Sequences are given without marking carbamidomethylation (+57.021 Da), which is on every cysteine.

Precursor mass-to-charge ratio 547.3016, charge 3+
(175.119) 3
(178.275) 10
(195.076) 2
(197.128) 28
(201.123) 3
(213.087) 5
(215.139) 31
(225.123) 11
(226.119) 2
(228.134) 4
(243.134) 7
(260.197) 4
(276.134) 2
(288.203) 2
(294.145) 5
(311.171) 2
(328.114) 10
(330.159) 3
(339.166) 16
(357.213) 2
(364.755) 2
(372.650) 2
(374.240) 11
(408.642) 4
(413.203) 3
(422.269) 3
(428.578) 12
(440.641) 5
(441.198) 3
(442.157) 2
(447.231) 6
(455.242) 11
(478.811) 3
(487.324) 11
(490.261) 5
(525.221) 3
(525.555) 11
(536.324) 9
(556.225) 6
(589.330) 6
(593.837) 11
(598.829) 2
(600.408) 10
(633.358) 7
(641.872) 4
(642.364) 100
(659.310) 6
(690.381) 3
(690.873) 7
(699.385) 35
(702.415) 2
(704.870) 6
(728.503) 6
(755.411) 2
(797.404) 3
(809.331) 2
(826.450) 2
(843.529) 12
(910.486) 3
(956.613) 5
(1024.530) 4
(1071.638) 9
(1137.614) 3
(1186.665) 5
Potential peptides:
1) ELNPN[Deamidated]DIDKLINLK, 0.99
Formula: C72H122N18O25
Precursor mass error: +0.1 ppm
Intensity explained: 70%
Bonds covered: 11 of 13
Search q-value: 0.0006
Source protein: DNA replication licensing factor MCM4 (MCM4, P30665)
Protein positions: 316-329
Taxon: Saccharomyces cerevisiae
Order taken from the database: E1-L2, L13-K14
Peak labels:
(175.119) 3 = ?
(178.275) 10 = ?
(195.076) 2 = ?
(197.128) 28 = ?
(201.123) 3 = ?
(213.087) 5 = int. PN[Deamidated]
(215.139) 31 = a_2
(225.123) 11 = b_2-18
(226.119) 2 = ?
(228.134) 4 = int. LN
(243.134) 7 = b_2
(260.197) 4 = y_2
(276.134) 2 = ?
(288.203) 2 = ?
(294.145) 5 = ?
(311.171) 2 = ?
(328.114) 10 = int. PN[Deamidated]D
(330.159) 3 = ?
(339.166) 16 = b_3-18
(357.213) 2 = y_3-17
(364.755) 2 = y_6^2
(372.650) 2 = ?
(374.240) 11 = y_3
(408.642) 4 = ?
(413.203) 3 = ?
(422.269) 3 = y_7^2
(428.578) 12 = y_11^3
(440.641) 5 = ?
(441.198) 3 = int. PN[Deamidated]DI
(442.157) 2 = int. NPN[Deamidated]D
(447.231) 6 = ?
(455.242) 11 = ?
(478.811) 3 = y_8^2
(487.324) 11 = y_4
(490.261) 5 = ?
(525.221) 3 = ?
(525.555) 11 = ?
(536.324) 9 = y_9^2
(556.225) 6 = int. PN[Deamidated]DID
(589.330) 6 = ?
(593.837) 11 = y_10^2
(598.829) 2 = ?
(600.408) 10 = y_5
(633.358) 7 = y_11-18^2
(641.872) 4 = ?
(642.364) 100 = y_11^2
(659.310) 6 = ?
(690.381) 3 = y_12-18^2
(690.873) 7 = y_12-17^2
(699.385) 35 = y_12^2
(702.415) 2 = ?
(704.870) 6 = ?
(728.503) 6 = y_6
(755.411) 2 = ?
(797.404) 3 = ?
(809.331) 2 = ?
(826.450) 2 = ?
(843.529) 12 = y_7
(910.486) 3 = ?
(956.613) 5 = y_8
(1024.530) 4 = ?
(1071.638) 9 = y_9
(1137.614) 3 = ?
(1186.665) 5 = y_10

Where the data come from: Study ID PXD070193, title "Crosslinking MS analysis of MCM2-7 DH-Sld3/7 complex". Sample from Saccharomyces cerevisiae. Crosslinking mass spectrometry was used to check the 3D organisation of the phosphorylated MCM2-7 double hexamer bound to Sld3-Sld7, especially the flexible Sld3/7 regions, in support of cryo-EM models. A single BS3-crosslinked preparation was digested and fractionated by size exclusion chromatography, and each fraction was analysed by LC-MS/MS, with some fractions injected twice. Conditions of this sample: run type: fraction series; material: purified MCM2-7 double hexamer-Sld3/Sld7 protein complex; treatment: BS3 crosslinking; dose: 5 mM BS3; extract: tryptic peptides, size exclusion enriched crosslinked peptides; fraction: SEC fraction 10. Protein cleavage by trypsin. Instrument | Orbitrap Fusion Lumos.